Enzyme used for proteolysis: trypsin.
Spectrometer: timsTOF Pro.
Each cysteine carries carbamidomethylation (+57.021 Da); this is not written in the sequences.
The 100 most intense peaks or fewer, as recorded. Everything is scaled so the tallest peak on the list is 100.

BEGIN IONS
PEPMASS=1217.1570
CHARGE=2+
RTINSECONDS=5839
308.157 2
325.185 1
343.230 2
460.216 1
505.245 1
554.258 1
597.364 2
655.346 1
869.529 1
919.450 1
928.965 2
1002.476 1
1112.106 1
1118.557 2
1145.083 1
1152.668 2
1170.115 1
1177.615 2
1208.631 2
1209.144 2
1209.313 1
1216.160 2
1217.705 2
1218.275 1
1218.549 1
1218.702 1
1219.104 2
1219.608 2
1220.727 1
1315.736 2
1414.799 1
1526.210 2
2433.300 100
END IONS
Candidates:
1) NPLIDTTYTVYANVLGTVLTHK (weak, 60%)
2) another sequence or form (weak, 40%)
Observed mass: 2432.299 Da
Peak annotations:
b3-NH3	308.16
b3	325.19
y5	597.36
b9-NH3	1002.48
b10	1118.56
y11	1152.67
p-NH3++	1208.63
y12	1315.74
y13	1414.80
p	2433.30